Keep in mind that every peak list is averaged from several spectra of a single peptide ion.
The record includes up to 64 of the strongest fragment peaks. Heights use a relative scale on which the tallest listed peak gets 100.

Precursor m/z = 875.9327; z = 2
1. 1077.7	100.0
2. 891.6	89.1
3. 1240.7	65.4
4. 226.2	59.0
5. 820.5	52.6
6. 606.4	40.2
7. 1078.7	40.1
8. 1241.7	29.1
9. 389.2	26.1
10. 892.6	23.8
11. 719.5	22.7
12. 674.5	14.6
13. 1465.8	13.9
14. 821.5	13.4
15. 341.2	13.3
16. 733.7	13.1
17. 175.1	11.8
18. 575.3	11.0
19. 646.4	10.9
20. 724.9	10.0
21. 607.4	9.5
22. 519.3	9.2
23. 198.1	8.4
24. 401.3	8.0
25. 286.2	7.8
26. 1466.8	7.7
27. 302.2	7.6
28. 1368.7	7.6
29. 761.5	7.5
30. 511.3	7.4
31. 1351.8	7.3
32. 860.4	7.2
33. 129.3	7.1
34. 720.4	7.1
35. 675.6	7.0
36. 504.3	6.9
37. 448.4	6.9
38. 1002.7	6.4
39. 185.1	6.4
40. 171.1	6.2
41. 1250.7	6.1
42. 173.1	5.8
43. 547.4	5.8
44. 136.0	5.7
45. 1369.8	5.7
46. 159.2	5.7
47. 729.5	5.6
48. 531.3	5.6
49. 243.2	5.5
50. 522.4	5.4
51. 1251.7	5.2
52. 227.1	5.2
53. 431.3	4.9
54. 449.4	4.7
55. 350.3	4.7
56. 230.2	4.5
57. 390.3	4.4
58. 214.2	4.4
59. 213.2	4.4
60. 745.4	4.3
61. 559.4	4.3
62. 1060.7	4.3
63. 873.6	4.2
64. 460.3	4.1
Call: VADPQYWATISAC(cam)LR (prob. 99%)
Mods: carbamidomethylation on C13; Theoretical neutral mass: 1749.8508 Da; Residues whose order the peaks leave open: V1-A2, C13-L14
Fragment matches:
1. 1077.7	100.0 = y9
2. 891.6	89.1 = y8
3. 1240.7	65.4 = y10
4. 226.2	59.0 = none
5. 820.5	52.6 = y7
6. 606.4	40.2 = y5
7. 1078.7	40.1 = y9 M+1
8. 1241.7	29.1 = y10 M+1
9. 389.2	26.1 = none
10. 892.6	23.8 = y8 M+1
11. 719.5	22.7 = y6
12. 674.5	14.6 = b6
13. 1465.8	13.9 = y12
14. 821.5	13.4 = y7 M+1
15. 341.2	13.3 = none
16. 733.7	13.1 = y12(2+)
17. 175.1	11.8 = y1
18. 575.3	11.0 = none
19. 646.4	10.9 = a6
20. 724.9	10.0 = none
21. 607.4	9.5 = y5 M+1
22. 519.3	9.2 = y4
23. 198.1	8.4 = none
24. 401.3	8.0 = none
25. 286.2	7.8 = b3
26. 1466.8	7.7 = y12 M+1
27. 302.2	7.6 = none
28. 1368.7	7.6 = y11
29. 761.5	7.5 = none
30. 511.3	7.4 = b5
31. 1351.8	7.3 = y11-17
32. 860.4	7.2 = b7
33. 129.3	7.1 = none
34. 720.4	7.1 = y6 M+1
35. 675.6	7.0 = b6 M+1
36. 504.3	6.9 = none
37. 448.4	6.9 = y3
38. 1002.7	6.4 = none
39. 185.1	6.4 = none
40. 171.1	6.2 = b2
41. 1250.7	6.1 = none
42. 173.1	5.8 = none
43. 547.4	5.8 = none
44. 136.0	5.7 = none
45. 1369.8	5.7 = y11 M+1
46. 159.2	5.7 = Imm-W
47. 729.5	5.6 = none
48. 531.3	5.6 = none
49. 243.2	5.5 = none
50. 522.4	5.4 = none
51. 1251.7	5.2 = none
52. 227.1	5.2 = none
53. 431.3	4.9 = y3-17
54. 449.4	4.7 = none
55. 350.3	4.7 = none
56. 230.2	4.5 = none
57. 390.3	4.4 = none
58. 214.2	4.4 = none
59. 213.2	4.4 = none
60. 745.4	4.3 = none
61. 559.4	4.3 = none
62. 1060.7	4.3 = none
63. 873.6	4.2 = y8-18
64. 460.3	4.1 = none

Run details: The sample material stems from Zea mays. Peptide fragmentation: HCD. Expect fragment mass errors of up to 0.5 m/z.